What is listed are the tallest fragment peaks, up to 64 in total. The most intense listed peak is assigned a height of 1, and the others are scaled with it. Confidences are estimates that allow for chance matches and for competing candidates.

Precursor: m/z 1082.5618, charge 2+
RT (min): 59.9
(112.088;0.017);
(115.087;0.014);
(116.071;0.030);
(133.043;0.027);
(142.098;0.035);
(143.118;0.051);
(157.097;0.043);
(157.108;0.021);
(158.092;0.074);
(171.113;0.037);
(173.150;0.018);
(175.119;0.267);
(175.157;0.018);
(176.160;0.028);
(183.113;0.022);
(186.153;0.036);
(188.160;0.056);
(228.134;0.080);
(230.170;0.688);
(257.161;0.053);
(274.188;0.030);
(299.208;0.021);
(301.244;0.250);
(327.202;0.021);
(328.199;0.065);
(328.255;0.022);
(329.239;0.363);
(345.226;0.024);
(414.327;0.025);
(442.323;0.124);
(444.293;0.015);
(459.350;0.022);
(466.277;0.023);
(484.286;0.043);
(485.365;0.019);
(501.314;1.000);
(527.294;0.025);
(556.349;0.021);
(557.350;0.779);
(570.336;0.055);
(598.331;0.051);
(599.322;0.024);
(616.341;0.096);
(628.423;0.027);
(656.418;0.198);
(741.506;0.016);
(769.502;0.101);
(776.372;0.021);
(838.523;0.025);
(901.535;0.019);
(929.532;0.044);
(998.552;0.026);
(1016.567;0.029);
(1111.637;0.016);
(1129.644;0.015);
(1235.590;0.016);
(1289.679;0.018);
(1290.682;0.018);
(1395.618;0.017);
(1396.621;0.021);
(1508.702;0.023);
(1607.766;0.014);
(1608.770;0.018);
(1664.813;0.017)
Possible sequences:
1. [TMT6plex]-VLDVLC[Carbamidomethyl]SLC[Carbamidomethyl]VC[Carbamidomethyl]N[Deamidated]GVAVR, 99%
Modifications: a TMT 6/10/11-plex tag on the N-terminus, carbamidomethylation on C6, carbamidomethylation on C9, carbamidomethylation on C11 and deamidation on N12; Molecular formula: C88[13C]4H159N24[15N]O28S3; Calculated monoisotopic mass: 2163.1053 Da; Mass error: +1.7 ppm; Explained intensity: 89%; Cleavages seen: 16 of 16; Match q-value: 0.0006; Observed mass: 2163.109 Da
Ion assignments: 112.09 -> immonium R-NH3; 133.04 -> immonium C(cam); 143.12 -> internal VA-CO; 157.10 -> internal GV; 157.11 -> y1-H2O; 158.09 -> y1-NH3; 171.11 -> internal VA; 175.12 -> y1; 228.13 -> internal GVA; 230.17 -> intact tag; 257.16 -> y2-NH3; 274.19 -> y2; 301.24 -> a1; 327.20 -> internal GVAV; 328.20 -> y3-NH3; 329.24 -> b1; 345.23 -> y3; 414.33 -> a2; 442.32 -> b2; 444.29 -> y4; 484.29 -> y5-NH3; 501.31 -> y5; 557.35 -> b3; 616.34 -> y6; 628.42 -> a4; 656.42 -> b4; 741.51 -> a5; 769.50 -> b5; 776.37 -> y7; 901.54 -> a6; 929.53 -> b6; 998.55 -> b7-H2O; 1016.57 -> b7; 1111.64 -> b8-H2O; 1129.64 -> b8; 1235.59 -> y11; 1289.68 -> b9; 1290.68 -> b9 isotope; 1395.62 -> y12; 1396.62 -> y12 isotope; 1508.70 -> y13; 1607.77 -> y14; 1608.77 -> y14 isotope

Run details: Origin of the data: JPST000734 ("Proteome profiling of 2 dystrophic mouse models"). Species of origin: Mus musculus. Sample details: strain: C57BL/6 background; material: tibialis anterior muscle; health: mixed: healthy and Duchenne muscular dystrophy models; multiplexed genotypes: wild type, mdx, mdx52 (3 mice each); fraction: IEF fraction 10. The digesting enzyme was trypsin. Instrument = Q Exactive; fragmentation = HCD.